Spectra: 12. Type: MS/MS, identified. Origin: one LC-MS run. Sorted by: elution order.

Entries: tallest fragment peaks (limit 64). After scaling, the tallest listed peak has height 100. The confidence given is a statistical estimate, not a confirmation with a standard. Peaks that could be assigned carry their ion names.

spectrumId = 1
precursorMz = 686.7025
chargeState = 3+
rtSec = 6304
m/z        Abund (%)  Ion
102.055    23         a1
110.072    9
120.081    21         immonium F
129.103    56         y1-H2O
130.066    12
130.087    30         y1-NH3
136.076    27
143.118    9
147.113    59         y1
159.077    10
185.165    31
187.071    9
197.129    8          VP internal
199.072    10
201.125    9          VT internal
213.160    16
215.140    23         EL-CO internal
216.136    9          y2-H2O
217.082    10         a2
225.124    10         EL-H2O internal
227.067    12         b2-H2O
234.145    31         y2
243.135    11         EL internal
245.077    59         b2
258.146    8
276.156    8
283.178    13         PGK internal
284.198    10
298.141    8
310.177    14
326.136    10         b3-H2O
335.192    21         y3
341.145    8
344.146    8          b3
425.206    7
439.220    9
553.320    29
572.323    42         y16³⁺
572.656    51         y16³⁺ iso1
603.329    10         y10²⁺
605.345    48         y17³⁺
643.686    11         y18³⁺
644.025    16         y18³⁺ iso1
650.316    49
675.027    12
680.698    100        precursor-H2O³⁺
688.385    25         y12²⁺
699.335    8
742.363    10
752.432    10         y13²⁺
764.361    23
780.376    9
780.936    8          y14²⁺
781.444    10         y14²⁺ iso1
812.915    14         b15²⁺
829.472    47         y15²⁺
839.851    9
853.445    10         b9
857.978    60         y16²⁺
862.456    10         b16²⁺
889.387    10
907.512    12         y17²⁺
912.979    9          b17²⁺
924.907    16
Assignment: EDVGPGKAVPREELFVTSK
Estimated confidence: firm, 99%
Formula: C91H148N24O30
Precursor error: +3.1 ppm
Matched intensity: 71%
Order taken from the database: A8-V9, P10-F15

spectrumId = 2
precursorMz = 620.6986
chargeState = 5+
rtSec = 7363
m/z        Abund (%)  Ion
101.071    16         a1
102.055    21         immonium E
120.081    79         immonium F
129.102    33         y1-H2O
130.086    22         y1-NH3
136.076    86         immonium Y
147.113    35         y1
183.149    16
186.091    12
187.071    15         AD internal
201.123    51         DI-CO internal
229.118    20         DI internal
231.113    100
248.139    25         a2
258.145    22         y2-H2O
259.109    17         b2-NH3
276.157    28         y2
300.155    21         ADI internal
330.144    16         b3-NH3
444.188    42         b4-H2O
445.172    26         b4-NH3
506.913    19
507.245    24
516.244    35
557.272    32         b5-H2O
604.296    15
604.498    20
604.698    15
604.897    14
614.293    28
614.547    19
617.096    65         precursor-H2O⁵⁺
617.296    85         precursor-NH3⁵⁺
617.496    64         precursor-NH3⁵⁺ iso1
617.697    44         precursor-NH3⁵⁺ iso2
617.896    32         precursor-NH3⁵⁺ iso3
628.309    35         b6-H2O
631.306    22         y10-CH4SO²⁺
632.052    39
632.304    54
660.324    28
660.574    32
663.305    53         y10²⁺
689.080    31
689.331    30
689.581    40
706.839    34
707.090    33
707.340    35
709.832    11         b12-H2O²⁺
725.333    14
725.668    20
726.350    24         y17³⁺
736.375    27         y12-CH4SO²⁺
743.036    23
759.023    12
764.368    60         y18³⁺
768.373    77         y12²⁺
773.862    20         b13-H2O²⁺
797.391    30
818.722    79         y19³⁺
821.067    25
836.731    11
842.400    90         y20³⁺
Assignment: QFADIAYNYRHGQPIPRVEYM[+15.9949]EEEK
Estimated confidence: good, 90%
Formula: C138H203N37O43S
Precursor error: +0.3 ppm
Matched intensity: 63%
Order taken from the database: Q1-I5, Y9-Q13, P14-I15, P16-E23

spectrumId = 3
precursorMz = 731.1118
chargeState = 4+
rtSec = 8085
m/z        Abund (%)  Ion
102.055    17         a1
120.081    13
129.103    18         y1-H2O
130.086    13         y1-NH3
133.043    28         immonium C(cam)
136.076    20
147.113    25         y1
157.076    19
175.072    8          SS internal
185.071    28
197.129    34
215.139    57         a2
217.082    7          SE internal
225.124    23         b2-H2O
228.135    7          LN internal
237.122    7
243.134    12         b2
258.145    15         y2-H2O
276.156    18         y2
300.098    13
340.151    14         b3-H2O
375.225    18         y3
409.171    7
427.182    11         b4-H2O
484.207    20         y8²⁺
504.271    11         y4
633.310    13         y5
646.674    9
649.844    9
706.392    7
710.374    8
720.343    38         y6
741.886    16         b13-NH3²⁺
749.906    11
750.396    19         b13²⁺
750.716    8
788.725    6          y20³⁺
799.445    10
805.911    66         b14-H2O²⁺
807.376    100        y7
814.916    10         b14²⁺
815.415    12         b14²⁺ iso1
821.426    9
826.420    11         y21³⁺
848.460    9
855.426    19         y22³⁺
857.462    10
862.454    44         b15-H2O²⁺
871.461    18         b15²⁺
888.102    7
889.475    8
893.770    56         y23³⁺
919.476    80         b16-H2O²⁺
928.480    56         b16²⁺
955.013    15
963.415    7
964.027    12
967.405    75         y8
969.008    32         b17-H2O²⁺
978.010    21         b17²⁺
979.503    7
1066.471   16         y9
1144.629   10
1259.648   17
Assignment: ELDSLNSDRLRTVQ[+0.9840]LNVC[+57.0215]SSEEVEK
Estimated confidence: good, 90%
Alternatives: ELDSLN[+0.9840]SDRLRTVQLNVC[+57.0215]SSEEVEK - speculative, 5%
Formula: C119H201N35O48S
Precursor error: +3.3 ppm
Matched intensity: 77%
Order taken from the database: E1-L2, N6-V13

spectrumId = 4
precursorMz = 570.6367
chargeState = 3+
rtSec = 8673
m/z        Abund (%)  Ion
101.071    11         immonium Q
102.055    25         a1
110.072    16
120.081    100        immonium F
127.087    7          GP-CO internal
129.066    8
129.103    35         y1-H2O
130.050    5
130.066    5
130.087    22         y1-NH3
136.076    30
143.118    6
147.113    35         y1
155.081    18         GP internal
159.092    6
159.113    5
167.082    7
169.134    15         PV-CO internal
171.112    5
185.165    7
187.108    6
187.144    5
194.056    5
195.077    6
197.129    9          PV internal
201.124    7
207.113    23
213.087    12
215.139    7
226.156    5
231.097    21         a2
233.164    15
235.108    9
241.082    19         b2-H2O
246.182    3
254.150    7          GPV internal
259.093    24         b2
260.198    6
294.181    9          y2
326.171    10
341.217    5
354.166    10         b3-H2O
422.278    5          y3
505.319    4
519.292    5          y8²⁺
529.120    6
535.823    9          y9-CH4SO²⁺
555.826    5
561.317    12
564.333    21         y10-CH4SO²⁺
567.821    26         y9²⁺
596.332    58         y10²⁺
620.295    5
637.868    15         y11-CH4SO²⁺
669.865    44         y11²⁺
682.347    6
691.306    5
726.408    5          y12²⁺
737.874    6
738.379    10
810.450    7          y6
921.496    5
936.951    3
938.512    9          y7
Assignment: EEIFGPVQQIM[+15.9949]KFK
Estimated confidence: firm, 99%
Formula: C79H124N18O22S
Precursor error: +1.4 ppm
Matched intensity: 66%
Order taken from the database: Q9-M11

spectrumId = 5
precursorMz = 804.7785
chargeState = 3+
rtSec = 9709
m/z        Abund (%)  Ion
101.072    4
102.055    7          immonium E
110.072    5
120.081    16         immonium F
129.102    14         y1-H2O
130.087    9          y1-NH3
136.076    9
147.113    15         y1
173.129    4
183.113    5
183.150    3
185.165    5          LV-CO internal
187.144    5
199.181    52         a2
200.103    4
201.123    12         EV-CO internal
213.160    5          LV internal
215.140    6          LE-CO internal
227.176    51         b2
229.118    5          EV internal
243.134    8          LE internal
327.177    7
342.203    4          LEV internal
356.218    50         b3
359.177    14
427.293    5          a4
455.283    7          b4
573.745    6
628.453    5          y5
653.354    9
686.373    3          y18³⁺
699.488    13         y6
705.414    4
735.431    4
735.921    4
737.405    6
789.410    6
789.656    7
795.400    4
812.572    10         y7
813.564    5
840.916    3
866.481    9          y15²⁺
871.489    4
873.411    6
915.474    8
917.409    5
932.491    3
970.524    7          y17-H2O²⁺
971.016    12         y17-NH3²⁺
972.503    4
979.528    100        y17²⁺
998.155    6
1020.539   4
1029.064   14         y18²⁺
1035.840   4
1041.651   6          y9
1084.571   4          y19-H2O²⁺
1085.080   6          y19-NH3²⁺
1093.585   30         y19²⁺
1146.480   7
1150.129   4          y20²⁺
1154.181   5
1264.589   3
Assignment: LLEVPEGRTNFDNDIALVRLK
Estimated confidence: firm, 99%
Formula: C107H178N30O33
Precursor error: -1.5 ppm
Matched intensity: 74%
Order taken from the database: P5-E6, G7-D12, N13-D14, L17-L20

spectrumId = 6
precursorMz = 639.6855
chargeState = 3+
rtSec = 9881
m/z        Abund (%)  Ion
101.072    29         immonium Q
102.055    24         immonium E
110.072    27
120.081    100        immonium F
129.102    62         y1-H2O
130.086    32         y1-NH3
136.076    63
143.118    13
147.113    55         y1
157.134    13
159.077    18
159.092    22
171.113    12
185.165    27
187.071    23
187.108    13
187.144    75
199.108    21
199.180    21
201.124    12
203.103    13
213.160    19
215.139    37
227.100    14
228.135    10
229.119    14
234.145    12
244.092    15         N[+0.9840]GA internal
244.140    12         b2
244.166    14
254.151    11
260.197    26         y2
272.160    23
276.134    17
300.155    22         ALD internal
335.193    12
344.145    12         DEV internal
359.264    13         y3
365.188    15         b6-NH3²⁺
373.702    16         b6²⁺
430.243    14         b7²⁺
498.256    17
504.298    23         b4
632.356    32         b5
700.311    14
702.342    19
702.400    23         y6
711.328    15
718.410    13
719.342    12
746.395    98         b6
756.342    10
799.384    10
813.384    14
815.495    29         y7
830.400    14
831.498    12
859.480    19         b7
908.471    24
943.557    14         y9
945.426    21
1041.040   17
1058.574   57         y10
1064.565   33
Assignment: SRIFQNLN[+0.9840]GALDEVVLK
Estimated confidence: firm, 99%
Formula: C85H141N23O27
Precursor error: -1.1 ppm
Matched intensity: 48%
Order taken from the database: S1-R2, I3-F4, G9-A10, D12-V14

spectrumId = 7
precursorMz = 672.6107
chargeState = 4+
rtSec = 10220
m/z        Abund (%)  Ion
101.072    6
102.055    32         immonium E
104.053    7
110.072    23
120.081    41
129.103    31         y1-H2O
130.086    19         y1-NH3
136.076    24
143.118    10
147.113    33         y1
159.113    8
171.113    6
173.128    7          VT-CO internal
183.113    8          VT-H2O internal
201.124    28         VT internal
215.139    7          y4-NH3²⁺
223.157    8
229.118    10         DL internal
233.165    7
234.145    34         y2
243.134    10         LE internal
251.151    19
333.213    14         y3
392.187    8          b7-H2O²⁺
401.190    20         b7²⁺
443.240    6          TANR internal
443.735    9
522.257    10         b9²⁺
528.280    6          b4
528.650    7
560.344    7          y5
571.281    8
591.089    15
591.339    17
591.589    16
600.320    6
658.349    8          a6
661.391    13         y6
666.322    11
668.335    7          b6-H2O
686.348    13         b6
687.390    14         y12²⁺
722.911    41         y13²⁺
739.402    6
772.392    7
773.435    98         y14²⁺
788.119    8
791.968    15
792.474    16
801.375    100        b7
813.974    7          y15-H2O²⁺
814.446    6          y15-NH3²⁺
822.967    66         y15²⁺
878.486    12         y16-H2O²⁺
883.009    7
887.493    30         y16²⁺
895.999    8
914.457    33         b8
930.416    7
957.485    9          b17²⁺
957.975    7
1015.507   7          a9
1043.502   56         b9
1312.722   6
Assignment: IREEGTDLEVTANRISEITNIVSK
Estimated confidence: firm, 99%
Formula: C113H195N33O42
Precursor error: -0.0 ppm
Matched intensity: 71%
Order taken from the database: I1-E4, G5-T6, N13-E17, N20-I21

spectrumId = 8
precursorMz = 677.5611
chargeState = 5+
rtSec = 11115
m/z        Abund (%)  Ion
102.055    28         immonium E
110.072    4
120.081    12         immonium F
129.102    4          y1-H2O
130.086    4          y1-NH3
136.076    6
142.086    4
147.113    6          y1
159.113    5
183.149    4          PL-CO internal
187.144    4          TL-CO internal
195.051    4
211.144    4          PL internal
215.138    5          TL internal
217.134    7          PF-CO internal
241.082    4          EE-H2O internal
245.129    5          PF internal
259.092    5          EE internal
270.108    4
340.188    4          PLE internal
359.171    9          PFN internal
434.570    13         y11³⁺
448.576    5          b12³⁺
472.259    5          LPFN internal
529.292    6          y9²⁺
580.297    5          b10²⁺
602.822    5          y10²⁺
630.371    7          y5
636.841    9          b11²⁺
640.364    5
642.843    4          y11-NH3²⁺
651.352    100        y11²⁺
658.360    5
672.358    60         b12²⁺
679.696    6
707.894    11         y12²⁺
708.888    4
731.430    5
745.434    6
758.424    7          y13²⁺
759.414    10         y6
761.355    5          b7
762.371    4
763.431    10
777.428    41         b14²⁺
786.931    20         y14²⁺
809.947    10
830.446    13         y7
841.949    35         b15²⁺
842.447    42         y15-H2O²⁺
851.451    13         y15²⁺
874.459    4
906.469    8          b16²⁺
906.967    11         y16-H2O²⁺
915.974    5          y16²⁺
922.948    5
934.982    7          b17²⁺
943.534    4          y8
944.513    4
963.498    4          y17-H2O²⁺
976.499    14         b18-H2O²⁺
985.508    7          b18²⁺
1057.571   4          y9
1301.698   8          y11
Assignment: GRM[+15.9949]TLADIERIAPLEEGTLPFNLAEAQRQK
Estimated confidence: firm, 99%
Formula: C146H243N43O47S
Precursor error: +0.7 ppm
Matched intensity: 86%
Order taken from the database: G1-D7, I8-R10, P13-L14, A26-Q29

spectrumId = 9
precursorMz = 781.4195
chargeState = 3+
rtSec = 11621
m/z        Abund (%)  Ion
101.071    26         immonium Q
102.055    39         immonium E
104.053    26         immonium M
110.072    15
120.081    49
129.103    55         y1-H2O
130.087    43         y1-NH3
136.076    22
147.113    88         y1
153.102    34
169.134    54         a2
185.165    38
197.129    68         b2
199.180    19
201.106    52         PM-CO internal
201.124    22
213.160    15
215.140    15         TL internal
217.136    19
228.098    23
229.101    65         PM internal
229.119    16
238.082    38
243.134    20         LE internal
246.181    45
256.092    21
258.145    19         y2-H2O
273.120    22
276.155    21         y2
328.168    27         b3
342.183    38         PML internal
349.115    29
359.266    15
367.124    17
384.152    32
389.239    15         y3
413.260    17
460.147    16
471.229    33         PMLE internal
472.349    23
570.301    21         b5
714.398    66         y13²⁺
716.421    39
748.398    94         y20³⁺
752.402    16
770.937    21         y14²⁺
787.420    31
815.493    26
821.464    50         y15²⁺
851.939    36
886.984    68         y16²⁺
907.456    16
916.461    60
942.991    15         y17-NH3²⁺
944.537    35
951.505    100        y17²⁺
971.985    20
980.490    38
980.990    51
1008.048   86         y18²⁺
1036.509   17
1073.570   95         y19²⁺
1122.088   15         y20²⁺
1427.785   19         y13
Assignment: VPMLEMTLPGLRTSGIEQLEK
Estimated confidence: firm, 99%
Formula: C102H176N26O32S2
Precursor error: -0.8 ppm
Matched intensity: 59%
Order taken from the database: P9-Q18

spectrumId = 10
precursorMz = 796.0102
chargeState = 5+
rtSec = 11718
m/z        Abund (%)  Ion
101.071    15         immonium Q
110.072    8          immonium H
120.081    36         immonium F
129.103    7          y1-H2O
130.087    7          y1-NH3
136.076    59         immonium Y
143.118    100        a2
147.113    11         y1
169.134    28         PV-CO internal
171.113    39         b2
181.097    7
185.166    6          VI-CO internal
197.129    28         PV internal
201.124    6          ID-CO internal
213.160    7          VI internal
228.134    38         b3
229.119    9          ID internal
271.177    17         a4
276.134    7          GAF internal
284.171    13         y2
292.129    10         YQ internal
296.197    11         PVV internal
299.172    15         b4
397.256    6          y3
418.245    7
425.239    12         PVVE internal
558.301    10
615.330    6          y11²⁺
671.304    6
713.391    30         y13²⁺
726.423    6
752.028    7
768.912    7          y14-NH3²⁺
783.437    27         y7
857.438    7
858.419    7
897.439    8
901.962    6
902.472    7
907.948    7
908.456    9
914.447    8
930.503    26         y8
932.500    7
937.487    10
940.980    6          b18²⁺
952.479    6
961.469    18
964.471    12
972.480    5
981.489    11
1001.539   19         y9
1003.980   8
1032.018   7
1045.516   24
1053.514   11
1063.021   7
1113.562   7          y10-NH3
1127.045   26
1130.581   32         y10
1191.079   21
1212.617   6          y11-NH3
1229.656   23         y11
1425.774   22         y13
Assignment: GLGAFVIDSDHLGHRAYAPGGPAYQPVVEAFGTDILHK
Estimated confidence: good, 90%
Formula: C182H271N49O52
Precursor error: +2.0 ppm
Matched intensity: 72%
Order taken from the database: G1-L2, F5-A18, P19-Q25, P26-V27, G32-I35

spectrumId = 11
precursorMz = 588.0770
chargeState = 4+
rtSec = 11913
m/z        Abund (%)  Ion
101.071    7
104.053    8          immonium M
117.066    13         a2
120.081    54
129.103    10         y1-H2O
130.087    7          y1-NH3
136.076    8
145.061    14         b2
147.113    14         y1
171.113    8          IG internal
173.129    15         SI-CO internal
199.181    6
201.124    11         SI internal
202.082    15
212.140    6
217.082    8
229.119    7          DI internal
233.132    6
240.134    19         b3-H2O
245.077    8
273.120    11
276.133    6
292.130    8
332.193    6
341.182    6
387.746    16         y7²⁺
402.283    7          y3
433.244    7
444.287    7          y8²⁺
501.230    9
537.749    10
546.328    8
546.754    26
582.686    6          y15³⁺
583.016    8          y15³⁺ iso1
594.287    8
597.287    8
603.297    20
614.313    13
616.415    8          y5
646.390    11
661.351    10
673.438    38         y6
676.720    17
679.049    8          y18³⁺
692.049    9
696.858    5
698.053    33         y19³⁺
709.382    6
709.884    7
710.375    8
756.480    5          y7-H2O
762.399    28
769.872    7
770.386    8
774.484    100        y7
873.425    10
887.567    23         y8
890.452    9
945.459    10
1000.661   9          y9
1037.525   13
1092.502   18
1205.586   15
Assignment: GSIGSSDIRETVM[+15.9949]IITGTLVRK
Estimated confidence: firm, 99%
Formula: C99H177N29O34S
Precursor error: +2.4 ppm
Matched intensity: 46%
Order taken from the database: G1-S2, S5-D7, I8-M13, T18-L19, V20-R21

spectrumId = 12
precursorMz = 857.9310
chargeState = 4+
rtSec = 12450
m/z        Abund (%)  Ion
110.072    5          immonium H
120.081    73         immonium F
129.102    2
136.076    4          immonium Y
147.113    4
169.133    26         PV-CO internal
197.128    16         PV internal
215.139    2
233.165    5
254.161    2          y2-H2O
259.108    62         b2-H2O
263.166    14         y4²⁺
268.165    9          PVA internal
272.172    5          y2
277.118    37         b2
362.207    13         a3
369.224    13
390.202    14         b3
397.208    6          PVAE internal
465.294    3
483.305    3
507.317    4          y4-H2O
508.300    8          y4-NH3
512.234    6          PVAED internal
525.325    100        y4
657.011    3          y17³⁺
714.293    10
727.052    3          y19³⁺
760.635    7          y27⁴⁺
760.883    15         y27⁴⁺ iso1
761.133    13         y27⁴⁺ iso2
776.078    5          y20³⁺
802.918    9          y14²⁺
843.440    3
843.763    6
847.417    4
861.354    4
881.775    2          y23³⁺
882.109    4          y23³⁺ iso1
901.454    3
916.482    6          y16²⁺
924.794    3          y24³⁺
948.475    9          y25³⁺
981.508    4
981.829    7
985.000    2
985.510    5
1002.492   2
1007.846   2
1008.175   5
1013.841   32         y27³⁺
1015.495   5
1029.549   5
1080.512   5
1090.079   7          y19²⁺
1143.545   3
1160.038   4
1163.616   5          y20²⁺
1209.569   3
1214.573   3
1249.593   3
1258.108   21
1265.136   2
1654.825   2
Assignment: [+42.0106]-SFIPVAEDSDFPIHNLPYGVFSTRGDPRPR
Estimated confidence: good, 90%
Formula: C156H230N42O46
Precursor error: -0.0 ppm
Matched intensity: 78%
Order taken from the database: S1-F2, P4-V5, D8-D10, P12-I13, N15-L16, P17-D26, P27-R28, P29-R30

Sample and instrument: Source species: Homo sapiens. Sample conditions: method: Q Exactive, LC-MS/MS. The protein sample was treated with trypsin for digestion. Fragmentation | HCD.